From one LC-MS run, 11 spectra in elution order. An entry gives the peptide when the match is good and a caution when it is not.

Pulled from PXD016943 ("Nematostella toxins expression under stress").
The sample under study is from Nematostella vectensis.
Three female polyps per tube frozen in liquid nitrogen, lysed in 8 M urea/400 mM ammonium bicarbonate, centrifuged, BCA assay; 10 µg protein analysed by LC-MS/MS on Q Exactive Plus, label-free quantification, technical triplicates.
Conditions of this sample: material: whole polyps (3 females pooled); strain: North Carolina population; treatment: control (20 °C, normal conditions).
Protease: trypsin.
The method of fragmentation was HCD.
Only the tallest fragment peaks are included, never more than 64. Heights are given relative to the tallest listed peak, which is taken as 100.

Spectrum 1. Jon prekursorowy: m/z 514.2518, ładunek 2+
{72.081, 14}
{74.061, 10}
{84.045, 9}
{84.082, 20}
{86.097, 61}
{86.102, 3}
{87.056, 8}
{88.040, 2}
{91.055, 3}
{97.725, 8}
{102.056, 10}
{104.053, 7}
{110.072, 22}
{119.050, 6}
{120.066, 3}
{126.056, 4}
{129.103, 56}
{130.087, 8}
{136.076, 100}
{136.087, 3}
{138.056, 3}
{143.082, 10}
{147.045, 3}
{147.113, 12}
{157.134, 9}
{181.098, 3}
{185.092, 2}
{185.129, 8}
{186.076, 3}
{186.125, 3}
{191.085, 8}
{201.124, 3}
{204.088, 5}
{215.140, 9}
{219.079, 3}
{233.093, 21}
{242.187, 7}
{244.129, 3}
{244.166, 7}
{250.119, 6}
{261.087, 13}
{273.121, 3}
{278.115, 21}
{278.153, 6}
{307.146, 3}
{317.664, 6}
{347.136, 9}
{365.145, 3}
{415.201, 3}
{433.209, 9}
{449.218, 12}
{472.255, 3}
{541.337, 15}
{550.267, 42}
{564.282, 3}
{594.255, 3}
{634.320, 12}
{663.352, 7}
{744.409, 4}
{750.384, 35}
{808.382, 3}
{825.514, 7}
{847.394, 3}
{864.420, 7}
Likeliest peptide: YNSITGNMK, probability 0.99
Peak labels: y(1)+ (147.113); y(2)+ (278.153); y(4)+ (449.218); y(5)+ (550.267); y(6)+ (663.352); y(7)+ (750.384); y(8)+ (864.420); b(2)+ (278.115); b(3)+ (365.145); y(1)-H2O+ (129.103); y(1)-NH3+ (130.087); y(8)-NH3+ (847.394); b(2)-NH3+ (261.087); b(3)-H2O+ (347.136); a(2)+ (250.119); int. SI (201.124); int. IT (215.140); int. TGN (273.121); imm(T) (74.061); imm(K-NH3) (84.082); imm(L/I) (86.097); imm(N) (87.056); imm(M) (104.053); imm(Y) (136.076)

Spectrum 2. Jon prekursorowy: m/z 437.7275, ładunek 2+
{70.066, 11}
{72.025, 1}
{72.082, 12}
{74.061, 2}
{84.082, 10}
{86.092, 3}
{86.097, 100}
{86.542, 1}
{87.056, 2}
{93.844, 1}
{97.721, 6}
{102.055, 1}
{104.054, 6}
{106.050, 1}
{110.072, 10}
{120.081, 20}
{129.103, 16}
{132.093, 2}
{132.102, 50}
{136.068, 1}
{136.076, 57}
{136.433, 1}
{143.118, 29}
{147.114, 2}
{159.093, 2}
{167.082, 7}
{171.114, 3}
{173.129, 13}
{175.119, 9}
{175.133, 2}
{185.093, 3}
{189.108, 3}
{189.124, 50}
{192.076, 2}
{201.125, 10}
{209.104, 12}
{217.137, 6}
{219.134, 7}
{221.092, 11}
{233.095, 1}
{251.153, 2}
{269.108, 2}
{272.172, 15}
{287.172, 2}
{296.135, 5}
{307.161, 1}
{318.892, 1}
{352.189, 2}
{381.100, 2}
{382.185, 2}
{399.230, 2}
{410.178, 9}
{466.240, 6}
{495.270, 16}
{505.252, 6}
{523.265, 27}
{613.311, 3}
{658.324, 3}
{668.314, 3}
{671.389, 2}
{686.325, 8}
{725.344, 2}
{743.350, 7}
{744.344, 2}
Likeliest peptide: AHSGGIYGL, probability 0.99
Peak labels: y(1)+ (132.102); y(2)+ (189.124); y(3)+ (352.189); b(2)+ (209.104); b(3)+ (296.135); b(5)+ (410.178); b(6)+ (523.265); b(7)+ (686.325); b(8)+ (743.350); y(2)-H2O+ (171.114); b(6)-H2O+ (505.252); b(7)-H2O+ (668.314); b(8)-H2O+ (725.344); a(5)+ (382.185); a(6)+ (495.270); int. YG (221.092); imm(L/I) (86.097); imm(H) (110.072); imm(Y) (136.076)

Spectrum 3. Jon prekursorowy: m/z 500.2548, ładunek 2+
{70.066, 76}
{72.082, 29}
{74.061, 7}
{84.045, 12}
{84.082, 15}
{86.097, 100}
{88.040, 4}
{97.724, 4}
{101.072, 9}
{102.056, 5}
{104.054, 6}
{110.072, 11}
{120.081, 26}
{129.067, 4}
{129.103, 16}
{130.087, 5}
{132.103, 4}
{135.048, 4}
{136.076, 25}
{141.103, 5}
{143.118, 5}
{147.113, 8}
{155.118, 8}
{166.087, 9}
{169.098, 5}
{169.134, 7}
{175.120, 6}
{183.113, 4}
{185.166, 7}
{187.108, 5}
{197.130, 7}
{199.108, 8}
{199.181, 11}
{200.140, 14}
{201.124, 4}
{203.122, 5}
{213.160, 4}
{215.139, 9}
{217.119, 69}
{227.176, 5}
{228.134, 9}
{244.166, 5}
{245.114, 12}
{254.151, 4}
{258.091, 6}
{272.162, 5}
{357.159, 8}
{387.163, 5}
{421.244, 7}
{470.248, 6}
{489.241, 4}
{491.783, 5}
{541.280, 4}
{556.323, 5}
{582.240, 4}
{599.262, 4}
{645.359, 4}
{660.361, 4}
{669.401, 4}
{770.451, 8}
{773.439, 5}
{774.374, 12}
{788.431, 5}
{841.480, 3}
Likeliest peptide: no reliable match

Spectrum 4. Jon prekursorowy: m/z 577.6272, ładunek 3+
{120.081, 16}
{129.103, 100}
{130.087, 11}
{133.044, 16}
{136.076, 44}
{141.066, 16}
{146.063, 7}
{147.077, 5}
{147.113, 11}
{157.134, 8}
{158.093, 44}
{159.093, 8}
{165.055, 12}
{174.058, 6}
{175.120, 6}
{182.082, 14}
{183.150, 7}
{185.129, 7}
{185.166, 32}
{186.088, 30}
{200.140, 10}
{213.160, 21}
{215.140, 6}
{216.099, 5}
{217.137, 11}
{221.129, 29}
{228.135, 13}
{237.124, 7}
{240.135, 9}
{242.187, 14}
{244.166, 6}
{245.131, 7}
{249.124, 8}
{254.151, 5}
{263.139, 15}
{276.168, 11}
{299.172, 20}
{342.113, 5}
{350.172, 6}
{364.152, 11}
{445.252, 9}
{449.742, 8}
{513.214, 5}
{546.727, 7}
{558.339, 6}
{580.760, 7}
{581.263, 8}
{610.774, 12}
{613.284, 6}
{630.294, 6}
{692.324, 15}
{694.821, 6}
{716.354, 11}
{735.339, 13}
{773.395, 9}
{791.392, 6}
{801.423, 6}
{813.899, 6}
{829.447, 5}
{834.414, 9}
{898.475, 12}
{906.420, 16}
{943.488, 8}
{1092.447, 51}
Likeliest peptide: NAIVIKPSDDC[Carbamidomethyl]NAWK, probability 0.85
Peak labels: y(1)+ (147.113); y(9)+ (1092.447); y(9)++ (546.727); y(10)++ (610.774); y(13)++ (773.395); b(2)+ (186.088); b(3)+ (299.172); y(1)-H2O+ (129.103); y(1)-NH3+ (130.087); a(2)+ (158.093); imm(C(cam)) (133.044); imm(W) (159.093)

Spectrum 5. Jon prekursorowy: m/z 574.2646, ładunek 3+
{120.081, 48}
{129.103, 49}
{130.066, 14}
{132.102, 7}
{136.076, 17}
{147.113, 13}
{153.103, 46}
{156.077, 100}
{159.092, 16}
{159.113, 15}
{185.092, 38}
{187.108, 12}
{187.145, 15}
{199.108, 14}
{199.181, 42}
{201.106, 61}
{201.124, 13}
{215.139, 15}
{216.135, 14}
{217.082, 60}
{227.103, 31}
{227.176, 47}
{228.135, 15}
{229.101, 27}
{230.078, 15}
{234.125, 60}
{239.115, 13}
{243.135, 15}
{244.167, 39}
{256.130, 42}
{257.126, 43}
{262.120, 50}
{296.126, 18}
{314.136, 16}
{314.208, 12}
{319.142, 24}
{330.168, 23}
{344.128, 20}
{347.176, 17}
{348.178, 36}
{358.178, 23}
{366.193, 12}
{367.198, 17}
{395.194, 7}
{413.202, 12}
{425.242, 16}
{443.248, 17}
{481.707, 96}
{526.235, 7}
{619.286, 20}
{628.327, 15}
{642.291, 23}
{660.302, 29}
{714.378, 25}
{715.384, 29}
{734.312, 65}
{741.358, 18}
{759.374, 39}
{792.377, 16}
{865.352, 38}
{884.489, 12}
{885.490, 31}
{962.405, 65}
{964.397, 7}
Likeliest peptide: SKMPESVPMDNFTTH, probability 0.99
Peak labels: y(1)+ (156.077); y(2)+ (257.126); y(3)+ (358.178); y(5)+ (619.286); y(6)+ (734.312); y(7)+ (865.352); y(8)+ (962.405); y(8)++ (481.707); b(2)+ (216.135); b(3)+ (347.176); b(6)+ (660.302); b(7)+ (759.374); y(2)-H2O+ (239.115); b(2)-NH3+ (199.108); b(6)-H2O+ (642.291); b(7)-H2O+ (741.358); int. PES-H2O (296.126); int. PES (314.136); int. PMD (344.128); int. PESV (413.202); imm(F) (120.081)

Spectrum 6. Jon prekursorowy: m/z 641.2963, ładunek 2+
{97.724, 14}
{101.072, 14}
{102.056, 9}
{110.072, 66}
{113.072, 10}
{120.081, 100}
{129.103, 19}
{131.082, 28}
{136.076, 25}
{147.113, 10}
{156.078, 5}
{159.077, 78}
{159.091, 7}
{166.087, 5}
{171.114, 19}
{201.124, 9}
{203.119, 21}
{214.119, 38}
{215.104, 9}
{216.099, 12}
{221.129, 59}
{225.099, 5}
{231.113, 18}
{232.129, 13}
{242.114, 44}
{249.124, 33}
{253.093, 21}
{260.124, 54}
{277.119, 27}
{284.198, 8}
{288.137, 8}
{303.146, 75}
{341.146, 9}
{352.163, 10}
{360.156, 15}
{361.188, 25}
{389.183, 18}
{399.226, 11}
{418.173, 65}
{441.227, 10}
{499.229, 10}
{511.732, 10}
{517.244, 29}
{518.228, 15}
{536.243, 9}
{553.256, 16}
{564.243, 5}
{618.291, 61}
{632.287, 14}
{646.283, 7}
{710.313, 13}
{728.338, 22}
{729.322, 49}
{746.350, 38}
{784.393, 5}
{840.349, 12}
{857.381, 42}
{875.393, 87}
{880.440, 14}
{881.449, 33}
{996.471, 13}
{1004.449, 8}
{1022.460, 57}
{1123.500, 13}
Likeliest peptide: TGTFEQTVDHF, probability 0.99
Peak labels: y(1)+ (166.087); y(2)+ (303.146); y(3)+ (418.173); y(4)+ (517.244); y(5)+ (618.291); y(6)+ (746.350); y(7)+ (875.393); y(8)+ (1022.460); y(8)++ (511.732); y(9)+ (1123.500); b(2)+ (159.077); b(3)+ (260.124); y(4)-H2O+ (499.229); y(6)-H2O+ (728.338); y(6)-NH3+ (729.322); y(7)-H2O+ (857.381); y(8)-H2O+ (1004.449); y(9)-H2O++ (553.256); b(3)-H2O+ (242.114); b(4)-H2O+ (389.183); b(5)-H2O+ (518.228); b(6)-H2O+ (646.283); a(2)+ (131.082); a(3)+ (232.129); precursor-H2O++ (632.287); int. TV (201.124); int. VD (215.104); int. TF-CO (221.129); int. DH-CO (225.099); int. TF-H2O (231.113); int. TF (249.124); int. DH (253.093); int. FE (277.119); int. VDH (352.163); imm(Q) (101.072); imm(E) (102.056); imm(H) (110.072); imm(F) (120.081)

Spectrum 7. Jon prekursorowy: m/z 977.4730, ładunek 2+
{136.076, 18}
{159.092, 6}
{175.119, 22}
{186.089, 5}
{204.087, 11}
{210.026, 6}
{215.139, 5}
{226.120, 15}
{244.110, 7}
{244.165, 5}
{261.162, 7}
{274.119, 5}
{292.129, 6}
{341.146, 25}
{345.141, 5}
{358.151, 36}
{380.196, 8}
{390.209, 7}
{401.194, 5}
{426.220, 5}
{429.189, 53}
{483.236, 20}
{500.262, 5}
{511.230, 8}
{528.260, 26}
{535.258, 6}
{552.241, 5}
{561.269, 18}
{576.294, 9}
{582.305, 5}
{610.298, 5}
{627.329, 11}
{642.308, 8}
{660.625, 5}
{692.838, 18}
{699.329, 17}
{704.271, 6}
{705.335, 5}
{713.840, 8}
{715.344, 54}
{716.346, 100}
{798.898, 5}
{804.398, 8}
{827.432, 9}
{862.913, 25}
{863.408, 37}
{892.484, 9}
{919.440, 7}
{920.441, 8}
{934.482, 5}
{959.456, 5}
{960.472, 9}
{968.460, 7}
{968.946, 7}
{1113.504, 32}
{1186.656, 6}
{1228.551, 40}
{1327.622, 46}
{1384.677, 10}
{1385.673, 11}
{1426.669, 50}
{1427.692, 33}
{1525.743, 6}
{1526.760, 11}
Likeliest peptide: GWNAVVVDGHDVEQIC[Carbamidomethyl]R, probability 0.99
Peak labels: y(1)+ (175.119); y(4)+ (576.294); y(5)+ (705.335); y(6)+ (804.398); y(7)+ (919.440); y(9)+ (1113.504); y(10)+ (1228.551); y(11)+ (1327.622); y(12)+ (1426.669); y(12)++ (713.840); y(13)+ (1525.743); y(14)++ (798.898); b(2)+ (244.110); b(3)+ (358.151); b(4)+ (429.189); b(5)+ (528.260); b(6)+ (627.329); b(5)-NH3+ (511.230); b(6)-NH3+ (610.298); a(4)+ (401.194); a(5)+ (500.262); precursor-H2O++ (968.460); precursor-NH3++ (968.946); int. NA (186.089); imm(W) (159.092); y(7)+ iso1 (920.441)

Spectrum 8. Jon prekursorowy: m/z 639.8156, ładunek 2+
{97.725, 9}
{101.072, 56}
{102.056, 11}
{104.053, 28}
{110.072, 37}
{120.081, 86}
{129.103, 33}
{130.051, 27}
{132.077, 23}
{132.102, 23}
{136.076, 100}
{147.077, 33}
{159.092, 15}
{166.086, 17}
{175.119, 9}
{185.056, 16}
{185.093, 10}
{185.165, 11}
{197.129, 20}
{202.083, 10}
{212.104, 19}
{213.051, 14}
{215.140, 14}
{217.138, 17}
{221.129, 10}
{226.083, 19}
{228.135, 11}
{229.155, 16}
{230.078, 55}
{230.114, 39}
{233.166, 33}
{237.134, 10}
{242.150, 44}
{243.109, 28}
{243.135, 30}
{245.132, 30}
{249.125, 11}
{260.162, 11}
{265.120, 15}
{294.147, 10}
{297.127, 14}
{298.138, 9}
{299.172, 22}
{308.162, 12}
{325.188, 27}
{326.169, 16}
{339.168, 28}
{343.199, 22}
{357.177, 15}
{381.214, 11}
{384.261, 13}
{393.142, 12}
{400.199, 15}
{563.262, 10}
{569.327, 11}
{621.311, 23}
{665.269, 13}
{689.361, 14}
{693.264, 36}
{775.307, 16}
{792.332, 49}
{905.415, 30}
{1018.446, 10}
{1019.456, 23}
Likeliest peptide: DNYYHVINQL, probability 0.99
Peak labels: y(1)+ (132.102); y(2)+ (260.162); b(2)+ (230.078); b(3)+ (393.142); b(5)+ (693.264); b(6)+ (792.332); b(7)+ (905.415); b(8)+ (1019.456); y(2)-H2O+ (242.150); y(2)-NH3+ (243.135); y(3)-NH3+ (357.177); y(5)-NH3+ (569.327); b(2)-NH3+ (213.051); b(6)-NH3+ (775.307); a(2)+ (202.083); a(5)+ (665.269); int. YHV (400.199); int. YYHV (563.262); imm(Q) (101.072); imm(H) (110.072); imm(Y) (136.076)

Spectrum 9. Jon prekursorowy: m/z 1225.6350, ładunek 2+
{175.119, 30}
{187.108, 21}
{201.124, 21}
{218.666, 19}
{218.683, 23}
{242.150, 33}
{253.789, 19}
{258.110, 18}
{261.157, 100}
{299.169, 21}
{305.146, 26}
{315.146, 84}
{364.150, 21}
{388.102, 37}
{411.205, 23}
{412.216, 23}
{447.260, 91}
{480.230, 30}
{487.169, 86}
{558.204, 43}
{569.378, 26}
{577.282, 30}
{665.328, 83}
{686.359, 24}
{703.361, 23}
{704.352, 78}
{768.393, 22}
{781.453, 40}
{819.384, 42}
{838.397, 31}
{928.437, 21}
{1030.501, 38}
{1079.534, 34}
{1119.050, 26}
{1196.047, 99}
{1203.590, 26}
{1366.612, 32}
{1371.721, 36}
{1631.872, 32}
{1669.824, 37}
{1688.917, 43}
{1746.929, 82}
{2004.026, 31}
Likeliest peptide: TLVVRPDNTFEVFIDQESVNK, probability 0.90
Peak labels: y(2)+ (261.157); y(4)+ (447.260); y(6)+ (704.352); y(7)+ (819.384); y(9)+ (1079.534); y(14)+ (1669.824); b(5)+ (569.378); b(7)+ (781.453); b(12)+ (1371.721); b(12)++ (686.359); b(14)+ (1631.872); b(15)+ (1746.929); b(17)+ (2004.026)

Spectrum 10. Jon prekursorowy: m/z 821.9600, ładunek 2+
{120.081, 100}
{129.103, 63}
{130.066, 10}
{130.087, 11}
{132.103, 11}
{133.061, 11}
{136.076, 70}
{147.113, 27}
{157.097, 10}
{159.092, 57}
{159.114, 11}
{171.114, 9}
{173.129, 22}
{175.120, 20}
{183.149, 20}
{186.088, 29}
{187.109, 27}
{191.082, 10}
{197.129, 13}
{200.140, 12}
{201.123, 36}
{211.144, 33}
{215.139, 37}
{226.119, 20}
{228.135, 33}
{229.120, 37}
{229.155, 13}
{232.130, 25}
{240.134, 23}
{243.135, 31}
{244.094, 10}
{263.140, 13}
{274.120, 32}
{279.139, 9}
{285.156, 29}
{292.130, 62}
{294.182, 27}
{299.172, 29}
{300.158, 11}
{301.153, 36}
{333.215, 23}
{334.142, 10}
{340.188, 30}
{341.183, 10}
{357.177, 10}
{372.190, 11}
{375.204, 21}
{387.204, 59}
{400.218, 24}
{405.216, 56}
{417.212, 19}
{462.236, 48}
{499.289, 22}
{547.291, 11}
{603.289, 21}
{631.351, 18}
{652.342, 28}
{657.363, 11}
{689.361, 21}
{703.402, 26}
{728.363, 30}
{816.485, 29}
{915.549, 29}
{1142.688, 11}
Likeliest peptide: [Carbamyl]-TVGAENLVIGDVVSVK, probability 0.90
Peak labels: y(1)+ (147.113); y(3)+ (333.215); y(7)+ (703.402); y(8)+ (816.485); y(9)+ (915.549); y(11)+ (1142.688); b(3)+ (301.153); b(4)+ (372.190); b(7)+ (728.363); y(1)-H2O+ (129.103); y(1)-NH3+ (130.087); y(2)-NH3+ (229.155); b(2)-H2O+ (226.119)

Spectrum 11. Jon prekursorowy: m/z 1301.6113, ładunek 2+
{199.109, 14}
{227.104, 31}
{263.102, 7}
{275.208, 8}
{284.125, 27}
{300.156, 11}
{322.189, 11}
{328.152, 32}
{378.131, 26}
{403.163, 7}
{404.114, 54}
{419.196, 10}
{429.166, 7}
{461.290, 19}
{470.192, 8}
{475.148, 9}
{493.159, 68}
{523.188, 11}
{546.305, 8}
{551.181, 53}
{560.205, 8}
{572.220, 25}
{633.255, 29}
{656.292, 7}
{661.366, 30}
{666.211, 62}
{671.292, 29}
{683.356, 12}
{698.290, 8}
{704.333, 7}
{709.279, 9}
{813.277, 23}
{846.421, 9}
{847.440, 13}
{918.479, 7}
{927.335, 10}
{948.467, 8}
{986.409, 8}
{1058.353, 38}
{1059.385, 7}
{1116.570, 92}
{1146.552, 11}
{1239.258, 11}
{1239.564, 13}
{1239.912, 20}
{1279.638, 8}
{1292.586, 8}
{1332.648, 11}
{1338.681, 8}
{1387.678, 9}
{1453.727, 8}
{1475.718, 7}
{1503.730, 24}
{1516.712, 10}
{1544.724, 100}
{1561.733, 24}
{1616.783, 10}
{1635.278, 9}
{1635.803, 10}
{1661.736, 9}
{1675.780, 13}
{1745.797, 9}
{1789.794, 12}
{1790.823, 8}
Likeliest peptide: KSADFDFNMPDTDPTAADAEWKK via the M+2 peak, probability 0.85
Peak labels: y(2)+ (275.208); y(3)+ (461.290); y(5)+ (661.366); y(7)+ (847.440); y(8)+ (918.479); y(10)+ (1116.570); y(12)+ (1332.648); y(14)+ (1544.724); y(15)+ (1675.780); y(16)+ (1789.794); b(2)-NH3+ (199.109); int. DFD (378.131); int. PDTD (429.166)